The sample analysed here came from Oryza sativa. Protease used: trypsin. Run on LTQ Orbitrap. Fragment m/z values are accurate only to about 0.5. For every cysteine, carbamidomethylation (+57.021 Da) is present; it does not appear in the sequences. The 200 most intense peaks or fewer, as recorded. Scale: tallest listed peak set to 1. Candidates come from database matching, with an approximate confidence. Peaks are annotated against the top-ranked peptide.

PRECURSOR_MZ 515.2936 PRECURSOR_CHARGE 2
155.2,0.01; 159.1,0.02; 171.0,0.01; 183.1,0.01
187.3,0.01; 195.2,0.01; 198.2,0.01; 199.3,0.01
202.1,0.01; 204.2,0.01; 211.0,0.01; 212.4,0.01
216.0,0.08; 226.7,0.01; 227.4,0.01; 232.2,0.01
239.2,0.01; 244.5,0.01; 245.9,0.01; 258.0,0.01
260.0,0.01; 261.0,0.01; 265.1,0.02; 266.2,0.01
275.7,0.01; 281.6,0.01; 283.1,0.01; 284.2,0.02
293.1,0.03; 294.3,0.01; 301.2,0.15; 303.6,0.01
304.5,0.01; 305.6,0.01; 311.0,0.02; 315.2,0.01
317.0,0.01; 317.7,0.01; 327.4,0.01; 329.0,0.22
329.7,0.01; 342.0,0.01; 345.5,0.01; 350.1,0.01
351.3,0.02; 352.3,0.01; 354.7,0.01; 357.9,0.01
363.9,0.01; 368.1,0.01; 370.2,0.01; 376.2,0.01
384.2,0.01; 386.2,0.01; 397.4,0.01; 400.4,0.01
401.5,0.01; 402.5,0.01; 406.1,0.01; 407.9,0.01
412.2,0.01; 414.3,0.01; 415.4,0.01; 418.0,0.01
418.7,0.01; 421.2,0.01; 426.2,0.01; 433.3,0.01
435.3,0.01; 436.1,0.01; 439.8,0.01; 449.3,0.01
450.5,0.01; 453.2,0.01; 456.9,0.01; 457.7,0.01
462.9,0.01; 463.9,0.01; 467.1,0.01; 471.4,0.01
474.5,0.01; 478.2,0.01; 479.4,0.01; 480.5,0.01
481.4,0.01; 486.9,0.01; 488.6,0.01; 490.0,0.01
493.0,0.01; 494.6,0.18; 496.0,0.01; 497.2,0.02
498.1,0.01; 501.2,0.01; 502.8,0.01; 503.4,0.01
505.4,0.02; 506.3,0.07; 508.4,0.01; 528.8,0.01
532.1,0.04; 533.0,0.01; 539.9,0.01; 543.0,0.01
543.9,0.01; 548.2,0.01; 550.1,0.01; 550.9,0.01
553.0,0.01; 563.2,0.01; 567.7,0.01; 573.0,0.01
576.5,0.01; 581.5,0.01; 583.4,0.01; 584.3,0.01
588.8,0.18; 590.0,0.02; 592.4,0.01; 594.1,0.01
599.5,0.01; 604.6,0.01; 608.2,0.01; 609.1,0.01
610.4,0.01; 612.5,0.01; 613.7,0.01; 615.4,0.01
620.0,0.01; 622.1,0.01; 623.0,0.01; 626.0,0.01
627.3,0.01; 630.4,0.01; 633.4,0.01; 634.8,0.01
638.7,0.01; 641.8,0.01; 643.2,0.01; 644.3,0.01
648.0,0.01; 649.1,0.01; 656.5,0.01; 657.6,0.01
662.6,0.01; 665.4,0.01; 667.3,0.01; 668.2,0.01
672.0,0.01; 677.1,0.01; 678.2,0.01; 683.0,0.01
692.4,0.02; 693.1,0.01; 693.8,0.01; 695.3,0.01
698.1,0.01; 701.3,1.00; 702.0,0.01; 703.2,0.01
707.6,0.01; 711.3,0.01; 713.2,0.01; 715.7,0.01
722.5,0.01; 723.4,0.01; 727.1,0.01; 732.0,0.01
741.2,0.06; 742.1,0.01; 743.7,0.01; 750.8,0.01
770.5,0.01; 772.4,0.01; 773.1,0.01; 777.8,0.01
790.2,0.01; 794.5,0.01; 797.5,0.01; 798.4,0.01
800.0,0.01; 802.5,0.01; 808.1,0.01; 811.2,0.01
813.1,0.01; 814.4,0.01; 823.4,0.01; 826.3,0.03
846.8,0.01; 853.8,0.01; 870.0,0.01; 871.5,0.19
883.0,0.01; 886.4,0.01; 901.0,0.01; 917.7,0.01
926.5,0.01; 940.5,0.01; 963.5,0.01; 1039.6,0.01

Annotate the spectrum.
701.3 y6+; 329.0 b4+; 871.5 y8+; 301.2 a4+; 216.0 b3+; 506.3 precursor-H2O++; 826.3 b8+; 351.3 y6++; 311.0 b4-H2O+

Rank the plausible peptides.
SAGLPWTLGK, confident, 99%